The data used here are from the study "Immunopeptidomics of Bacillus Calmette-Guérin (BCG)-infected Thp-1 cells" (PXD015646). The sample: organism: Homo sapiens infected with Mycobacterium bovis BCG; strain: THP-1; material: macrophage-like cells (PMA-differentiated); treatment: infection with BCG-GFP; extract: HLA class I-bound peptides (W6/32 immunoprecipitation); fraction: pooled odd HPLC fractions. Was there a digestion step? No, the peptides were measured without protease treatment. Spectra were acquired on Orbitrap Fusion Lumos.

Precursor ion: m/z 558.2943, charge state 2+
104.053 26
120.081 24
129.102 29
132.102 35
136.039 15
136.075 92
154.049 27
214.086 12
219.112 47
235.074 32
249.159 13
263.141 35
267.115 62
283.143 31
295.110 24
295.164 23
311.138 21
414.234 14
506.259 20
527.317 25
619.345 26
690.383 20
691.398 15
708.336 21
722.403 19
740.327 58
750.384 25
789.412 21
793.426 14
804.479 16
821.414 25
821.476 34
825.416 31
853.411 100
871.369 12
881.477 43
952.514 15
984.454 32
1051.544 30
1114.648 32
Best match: YMVDKALYL (confidence 98%)
Modified residues: none; Monoisotopic mass: 1114.5733 Da; Explained intensity: 34%; Backbone bonds with an ion: 6 of 8; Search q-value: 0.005; Observed mass: 1114.574 Da
Peak identities:
y1	132.102
y2	295.164
y6	722.403
y7	821.476
y8	952.514
b2	295.110
b6	708.336
b7	821.414
a2	267.115
a7	793.426
internal-VDKA	414.234
imm. M	104.053
imm. Y	136.075